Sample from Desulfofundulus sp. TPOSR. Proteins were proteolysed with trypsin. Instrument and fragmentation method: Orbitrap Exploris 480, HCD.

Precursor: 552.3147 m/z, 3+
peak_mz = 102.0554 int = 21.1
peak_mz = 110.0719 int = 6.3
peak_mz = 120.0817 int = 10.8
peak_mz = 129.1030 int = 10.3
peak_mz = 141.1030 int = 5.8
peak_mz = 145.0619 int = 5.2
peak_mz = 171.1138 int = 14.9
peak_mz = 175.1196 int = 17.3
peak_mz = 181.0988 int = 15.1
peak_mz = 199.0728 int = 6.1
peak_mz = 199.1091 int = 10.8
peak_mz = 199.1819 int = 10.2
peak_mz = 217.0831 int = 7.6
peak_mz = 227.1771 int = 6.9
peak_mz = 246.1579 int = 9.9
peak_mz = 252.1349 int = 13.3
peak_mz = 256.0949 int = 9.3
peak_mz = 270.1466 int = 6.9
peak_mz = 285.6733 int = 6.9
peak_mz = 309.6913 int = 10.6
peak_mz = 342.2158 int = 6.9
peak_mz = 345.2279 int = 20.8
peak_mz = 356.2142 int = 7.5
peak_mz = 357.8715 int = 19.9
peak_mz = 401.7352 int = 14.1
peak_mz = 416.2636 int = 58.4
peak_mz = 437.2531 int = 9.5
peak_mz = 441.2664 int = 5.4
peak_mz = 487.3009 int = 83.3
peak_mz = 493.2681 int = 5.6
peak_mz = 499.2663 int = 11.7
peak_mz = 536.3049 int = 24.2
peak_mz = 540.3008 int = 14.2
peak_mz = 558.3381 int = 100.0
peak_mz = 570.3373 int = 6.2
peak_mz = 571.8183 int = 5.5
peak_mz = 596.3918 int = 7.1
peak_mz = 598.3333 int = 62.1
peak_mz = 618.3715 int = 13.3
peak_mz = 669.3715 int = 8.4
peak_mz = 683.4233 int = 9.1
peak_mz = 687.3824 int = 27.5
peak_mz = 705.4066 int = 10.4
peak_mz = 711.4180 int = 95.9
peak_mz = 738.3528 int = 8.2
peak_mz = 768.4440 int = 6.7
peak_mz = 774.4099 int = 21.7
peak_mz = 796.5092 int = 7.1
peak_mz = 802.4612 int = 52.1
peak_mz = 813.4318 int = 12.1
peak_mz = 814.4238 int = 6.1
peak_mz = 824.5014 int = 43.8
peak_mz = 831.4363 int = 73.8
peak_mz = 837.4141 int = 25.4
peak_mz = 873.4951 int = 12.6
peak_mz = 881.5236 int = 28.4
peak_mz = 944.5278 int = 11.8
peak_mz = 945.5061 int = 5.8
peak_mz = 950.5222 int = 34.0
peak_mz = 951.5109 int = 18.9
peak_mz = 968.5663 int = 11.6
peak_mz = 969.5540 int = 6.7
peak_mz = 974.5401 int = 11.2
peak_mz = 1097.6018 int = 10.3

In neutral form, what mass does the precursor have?
By the relation M = (m/z − 1.00728) × 3, M is 1653.922 Da.

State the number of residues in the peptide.
A total of 16 residues.

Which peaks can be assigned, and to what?
175.1196 is y1 +R, 246.1579 is y2 +A, 345.2279 is y3 +V, 416.2636 is y4 +A, 487.3009 is y5 +A, 558.3381 is y6 +A, 687.3824 is y7 +E, 774.4099 is y8 +S, 831.4363 is y9 +G, 944.5278 is y10 +L, 499.2663 is b4, 598.3333 is b5 +V, 711.4180 is b6 +L, 356.2142 is b6++, 824.5014 is b7 +L, 881.5236 is b8 +G, 441.2664 is b8++, 968.5663 is b9 +S, 1097.6018 is b10 +E, 669.3715 is y7-H2O, 813.4318 is y9-H2O, 540.3008 is b10-H2O++, 570.3373 is a5, 683.4233 is a6, 796.5092 is a7, 145.0619 is internal-GS, 171.1138 is internal-LG, 199.0728 is internal-SE-H2O, 199.1819 is internal-LL-CO, 217.0831 is internal-SE, 227.1771 is internal-LL, 102.0554 is E immonium

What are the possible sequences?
{"DNRLVLLGSEAAAVAR": "high"}

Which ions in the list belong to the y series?
y1, y2, y3, y4, y5, y6, y7, y8, y9 and y10.

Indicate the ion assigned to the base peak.
The peak at m/z 558.3381 comes from y6, that is, the last 6 residues (AAAVAR), charge 1+.

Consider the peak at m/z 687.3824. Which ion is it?
That's y7 at m/z 687.3824, in other words the last 7 residues (EAAAVAR), charge 1+.

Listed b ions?
b4, b5, b6, b7, b8, b9 and b10.